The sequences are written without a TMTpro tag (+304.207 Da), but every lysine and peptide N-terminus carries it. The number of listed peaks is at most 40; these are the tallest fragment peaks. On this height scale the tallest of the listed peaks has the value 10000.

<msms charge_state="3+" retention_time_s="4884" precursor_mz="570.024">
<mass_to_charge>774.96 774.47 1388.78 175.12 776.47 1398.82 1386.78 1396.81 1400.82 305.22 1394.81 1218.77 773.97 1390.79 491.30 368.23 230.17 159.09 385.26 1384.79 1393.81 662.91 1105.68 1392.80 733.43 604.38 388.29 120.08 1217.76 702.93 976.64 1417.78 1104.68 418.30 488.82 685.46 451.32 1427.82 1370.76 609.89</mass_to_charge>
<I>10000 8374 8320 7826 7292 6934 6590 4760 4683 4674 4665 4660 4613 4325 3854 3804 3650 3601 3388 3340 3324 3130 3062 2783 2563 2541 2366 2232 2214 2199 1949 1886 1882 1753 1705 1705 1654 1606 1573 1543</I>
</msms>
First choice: WLEASKPLR
Probability: 0.99
Next best: nothing close
Elemental formula: C67[13C]14H132N16[15N]4O19 | Calculated monoisotopic mass: 1707.0329 Da | Explained intensity: 24% | Backbone bonds with an ion: 5 of 8 | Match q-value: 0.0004 | From protein: Tyrosine-protein phosphatase non-receptor type 3 (Ptpn3, A2ALK8) | Residues: 84-92 | Taxon: Mus musculus | Measured neutral mass: 1707.050 Da
Matched peaks:
ion	m/z
y1 +R	175.12
y3 +PL	385.26
y7	1104.68
y8 +L	1217.76
b1 +W	491.30
b2 +L	604.38
b3 +E	733.43
y3-NH3	368.23
immonium W	159.09
tag ion	305.22

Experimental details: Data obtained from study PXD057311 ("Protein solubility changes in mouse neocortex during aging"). Sample source (organism): Mus musculus. Conditions of this sample: run type: fraction series; material: neocortex; fraction: basic pH fraction 30. Digest: trypsin. Instrument used: Orbitrap Exploris 480. Fragmentation used: HCD.